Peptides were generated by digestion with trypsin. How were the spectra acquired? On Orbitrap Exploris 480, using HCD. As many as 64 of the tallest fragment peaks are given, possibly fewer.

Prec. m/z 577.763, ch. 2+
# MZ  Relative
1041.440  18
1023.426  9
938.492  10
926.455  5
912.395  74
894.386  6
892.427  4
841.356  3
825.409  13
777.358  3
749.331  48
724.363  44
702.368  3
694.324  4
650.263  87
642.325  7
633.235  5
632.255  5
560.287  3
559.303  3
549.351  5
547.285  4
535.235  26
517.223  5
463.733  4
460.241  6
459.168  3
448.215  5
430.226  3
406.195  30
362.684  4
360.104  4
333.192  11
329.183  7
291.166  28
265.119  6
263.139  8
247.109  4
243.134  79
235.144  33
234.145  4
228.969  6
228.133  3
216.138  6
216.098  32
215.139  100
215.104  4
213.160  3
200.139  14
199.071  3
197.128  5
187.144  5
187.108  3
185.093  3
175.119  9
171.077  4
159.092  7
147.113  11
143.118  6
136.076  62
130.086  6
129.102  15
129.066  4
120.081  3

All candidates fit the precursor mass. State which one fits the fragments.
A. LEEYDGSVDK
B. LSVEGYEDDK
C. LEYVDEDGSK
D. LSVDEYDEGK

Chosen: C (LEYVDEDGSK). b and y ions matched in the spectrum: 6 for A, 2 for B, 10 for C and 2 for D.

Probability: 0.99
Fragment assignments:
m/z 129.102: y1-H2O
m/z 130.086: y1-NH3
m/z 136.076: immonium Y
m/z 147.113: y1
m/z 187.108: internal VD-CO
m/z 215.104: internal VD
m/z 215.139: a2
m/z 234.145: y2
m/z 235.144: internal YV-CO
m/z 243.134: b2
m/z 263.139: internal YV
m/z 291.166: y3
m/z 360.104: internal DED
m/z 406.195: b3
m/z 517.223: y5-H2O
m/z 535.235: y5
m/z 632.255: y6-H2O
m/z 633.235: y6-NH3
m/z 650.263: y6
m/z 749.331: b6
m/z 894.386: y8-H2O
m/z 912.395: y8
m/z 1023.426: y9-H2O
m/z 1041.440: y9